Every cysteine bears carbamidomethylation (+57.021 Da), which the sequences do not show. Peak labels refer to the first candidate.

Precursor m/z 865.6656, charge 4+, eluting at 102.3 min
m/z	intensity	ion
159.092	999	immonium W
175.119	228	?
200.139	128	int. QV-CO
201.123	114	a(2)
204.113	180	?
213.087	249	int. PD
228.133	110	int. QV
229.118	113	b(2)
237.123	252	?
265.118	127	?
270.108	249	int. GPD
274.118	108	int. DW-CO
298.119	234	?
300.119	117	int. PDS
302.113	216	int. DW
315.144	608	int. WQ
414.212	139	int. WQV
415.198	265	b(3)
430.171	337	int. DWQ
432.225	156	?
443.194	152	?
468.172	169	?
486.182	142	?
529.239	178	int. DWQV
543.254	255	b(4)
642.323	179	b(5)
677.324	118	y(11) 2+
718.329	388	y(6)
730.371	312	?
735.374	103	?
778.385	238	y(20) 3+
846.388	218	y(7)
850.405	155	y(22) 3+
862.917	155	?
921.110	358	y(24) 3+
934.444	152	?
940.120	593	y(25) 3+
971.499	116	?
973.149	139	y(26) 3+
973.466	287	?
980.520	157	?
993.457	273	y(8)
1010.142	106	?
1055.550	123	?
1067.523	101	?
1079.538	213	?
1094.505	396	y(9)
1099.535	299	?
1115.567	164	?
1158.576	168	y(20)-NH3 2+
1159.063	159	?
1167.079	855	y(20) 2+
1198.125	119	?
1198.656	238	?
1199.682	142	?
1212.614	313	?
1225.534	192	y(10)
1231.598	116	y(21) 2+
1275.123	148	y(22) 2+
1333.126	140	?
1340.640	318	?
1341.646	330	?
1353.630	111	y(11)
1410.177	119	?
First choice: IDWQVGPDSEPAQLRIEGDKMTFQGTCQRP (prob. 0.90)
Modified residues: only the fixed ones | Formula: C148H231N43O49S2 | Calculated monoisotopic mass: 3458.6347 Da | Error: -0.4 ppm | Bond coverage: 14 of 29 | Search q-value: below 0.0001 | Protein match: Lipoprotein (SPO2776, Q5LPS3) | Taxon: Ruegeria pomeroyi | Observed mass: 3458.633 Da

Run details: Species in the dataset: Alteromonas macleodii and Ruegeria pomeroyi DSS-3. Conditions of this sample: strain: DSS-3; material: cells; medium: glucose + acetate. The protease used was trypsin. Run on Orbitrap Fusion.